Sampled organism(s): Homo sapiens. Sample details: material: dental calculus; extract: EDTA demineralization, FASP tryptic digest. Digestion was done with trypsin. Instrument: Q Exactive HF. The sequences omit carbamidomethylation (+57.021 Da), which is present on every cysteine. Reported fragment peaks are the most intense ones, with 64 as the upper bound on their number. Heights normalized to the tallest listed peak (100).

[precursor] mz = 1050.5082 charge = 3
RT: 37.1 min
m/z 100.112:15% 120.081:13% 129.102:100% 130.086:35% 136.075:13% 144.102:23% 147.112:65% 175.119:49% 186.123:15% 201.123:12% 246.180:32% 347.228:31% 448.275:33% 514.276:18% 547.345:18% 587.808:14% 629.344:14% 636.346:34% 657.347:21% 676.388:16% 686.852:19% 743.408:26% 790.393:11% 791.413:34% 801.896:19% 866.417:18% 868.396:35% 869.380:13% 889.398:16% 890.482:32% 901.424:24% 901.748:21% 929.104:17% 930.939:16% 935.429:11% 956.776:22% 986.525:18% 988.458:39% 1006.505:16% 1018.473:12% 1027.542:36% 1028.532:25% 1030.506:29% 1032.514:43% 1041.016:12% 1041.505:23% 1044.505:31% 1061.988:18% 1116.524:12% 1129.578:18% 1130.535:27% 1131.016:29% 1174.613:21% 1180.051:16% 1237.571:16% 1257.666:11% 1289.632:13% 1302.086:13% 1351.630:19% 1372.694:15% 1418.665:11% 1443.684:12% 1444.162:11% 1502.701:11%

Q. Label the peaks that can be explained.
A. y1 +K at 147.112, y2 +V at 246.180, y3 +T at 347.228, y4 +T at 448.275, y5 +V at 547.345, y6 +Q[Deamidated] at 676.388, y7 +D at 791.413, y8 +V at 890.482, y9 +H at 1027.542, y9(2+) at 514.276, y10 +F at 1174.613, y10(2+) at 587.808, y11 +D at 1289.632, y12 +E at 1418.665, y15(2+) +TEE at 889.398, b2 +GK at 186.123, b5 +WER at 657.347, b8 +PFE at 1030.506, b9 +V at 1129.578, b10 +K at 1257.666, b10(2+) at 629.344, b11 +D at 1372.694, b11(2+) at 686.852, b13(2+) +TE at 801.896, b14(2+) +E at 866.417, b15(2+) +E at 930.939, b16(2+) +D at 988.458, b17(2+) +F at 1061.988, b19(2+) +HV at 1180.051, b20(2+) +D at 1237.571, b21(2+) +Q[Deamidated] at 1302.086, b22(2+) +V at 1351.630, y1-18 at 129.102, y1-17 at 130.086, y19-17(2+) at 1116.524, b24-17(2+) at 1444.162, precursor-18(3+) at 1044.505, VT internal at 201.123, imm. F at 120.081

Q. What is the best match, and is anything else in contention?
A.
- GKWERPFEVKDTEEEDFHVDQ[Deamidated]VTTVK [0.99]

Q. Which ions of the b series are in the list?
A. b2, b5, b8, b9, b10, b11, b13, b14, b15, b16, b17, b19, b20, b21 and b22.

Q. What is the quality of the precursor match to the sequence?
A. The m/z calculates to 1050.5069, so the error is +1.2 ppm.

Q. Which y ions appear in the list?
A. y1, y2, y3, y4, y5, y6, y7, y8, y9, y10, y11, y12 and y15.